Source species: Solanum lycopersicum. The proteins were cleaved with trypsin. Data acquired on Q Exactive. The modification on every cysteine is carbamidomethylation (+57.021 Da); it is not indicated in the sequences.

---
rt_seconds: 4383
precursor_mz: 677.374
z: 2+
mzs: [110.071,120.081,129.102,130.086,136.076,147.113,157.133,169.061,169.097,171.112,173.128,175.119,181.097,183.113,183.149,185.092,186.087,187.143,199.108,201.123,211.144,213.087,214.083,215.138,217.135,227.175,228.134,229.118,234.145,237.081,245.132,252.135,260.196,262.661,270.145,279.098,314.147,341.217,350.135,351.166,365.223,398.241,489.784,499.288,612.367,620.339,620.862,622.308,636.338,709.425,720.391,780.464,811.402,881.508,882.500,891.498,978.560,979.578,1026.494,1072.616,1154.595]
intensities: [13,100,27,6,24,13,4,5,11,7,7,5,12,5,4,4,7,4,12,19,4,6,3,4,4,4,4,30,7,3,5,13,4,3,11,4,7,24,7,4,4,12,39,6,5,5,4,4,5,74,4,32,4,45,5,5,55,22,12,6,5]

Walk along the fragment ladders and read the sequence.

Given a precursor m/z of 677.374 and a charge of 2+, the neutral mass equals 1352.733 Da.

y series, read from the C-terminus, starting from water plus a proton (19.018):
y1 147.113: +128.095 = K
y3 341.217: +194.104 = maybe P + P
y4 398.241: +57.024 = G
y5 499.288: +101.047 = T
y6 612.367: +113.079 = L/I
y7 709.425: +97.058 = P
y8 780.464: +71.039 = A
y9 881.508: +101.044 = T
y10 978.560: +97.052 = P
Intact peptide (MH+) less the final y ion: 375.18 = an unassigned stretch

These singly charged ions give only part of the sequence: <gap 375.18>PTAPLTG<gap 194.104>K. L is written for L/I.

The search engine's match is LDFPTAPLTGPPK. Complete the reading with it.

375.18 = LDF (calculated 375.179)
194.104 = PP (calculated 194.106)
The whole peptide comes to 1352.734 Da, against 1352.733 measured.

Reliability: 99%
Assignments:
imm F: 120.081
y1-H2O: 129.102
y1-NH3: 130.086
y1: 147.113
internal-AP: 169.097
internal-PT-CO: 171.112
internal-PT-H2O: 181.097
internal-PL-CO: 183.149
internal-LT-CO: 187.143
internal-PT: 199.108
a2: 201.123
internal-PL: 211.144
internal-LT: 215.138
b2: 229.118
internal-GPP: 252.135
internal-PTA: 270.145
y3: 341.217
y4: 398.241
y10²⁺: 489.784
y5: 499.288
y6: 612.367
y7: 709.425
y8: 780.464
y9: 881.508
y10: 978.560